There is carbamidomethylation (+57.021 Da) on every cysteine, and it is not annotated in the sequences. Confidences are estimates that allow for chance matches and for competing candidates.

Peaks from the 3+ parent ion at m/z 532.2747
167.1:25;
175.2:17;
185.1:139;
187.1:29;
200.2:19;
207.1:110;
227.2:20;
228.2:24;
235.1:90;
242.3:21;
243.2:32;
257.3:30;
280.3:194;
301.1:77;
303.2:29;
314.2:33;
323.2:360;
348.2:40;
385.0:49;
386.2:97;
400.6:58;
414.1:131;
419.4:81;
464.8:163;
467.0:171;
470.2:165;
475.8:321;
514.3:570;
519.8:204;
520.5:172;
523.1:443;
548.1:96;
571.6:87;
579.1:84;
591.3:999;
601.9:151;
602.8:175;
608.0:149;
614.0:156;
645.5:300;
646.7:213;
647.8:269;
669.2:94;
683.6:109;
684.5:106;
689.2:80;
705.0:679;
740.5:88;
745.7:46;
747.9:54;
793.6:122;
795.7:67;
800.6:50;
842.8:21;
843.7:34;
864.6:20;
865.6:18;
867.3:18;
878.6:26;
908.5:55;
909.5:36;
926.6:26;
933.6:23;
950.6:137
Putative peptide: GENISR(+10.01)PSVPESFR(+10.01) (confidence 99%)
Modifications: a heavy SILAC label on R6 and a heavy SILAC label on R14; Elemental formula: C55[13C]12H107N13[15N]8O23; Theoretical neutral mass: 1593.8014 Da; Backbone bonds with an ion: 7 of 13; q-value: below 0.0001; Protein: DNA-directed RNA polymerase subunit beta (rpoB, A6QEJ4); Residues: 1116-1129; Species: Staphylococcus aureus; Neutral mass: 1593.802 Da; Stretches of unproven order: G1-E2, S5-R6, P7-V9, P10-E11, S12-F13
Peak assignments: y1 = 185.1 | b2 = 187.1 | b3 = 301.1 | y5^2 = 323.2 | a4 = 386.2 | b4 = 414.1 | y3 = 419.4 | y8^2 = 464.8 | b9-H2O^2 = 467.0 | b9^2 = 475.8 | y9^2 or y4 = 548.1 | y10^2 = 591.3 | y5 = 645.5 | y11^2 = 647.8 | y12^2 = 705.0 | b9-NH3 = 933.6 | b9 = 950.6

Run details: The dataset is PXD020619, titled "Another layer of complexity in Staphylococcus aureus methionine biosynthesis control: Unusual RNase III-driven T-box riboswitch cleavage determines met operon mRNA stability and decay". Organism(s): Staphylococcus aureus subsp. aureus str. Newman. Recorded for this sample: strain: Newman; material: cells; medium: chemically defined medium without methionine; treatment: methionine addition after methionine deprivation; dose: 10 mM methionine. The protein sample was treated with trypsin for digestion. Fragment m/z values are accurate only to about 0.5.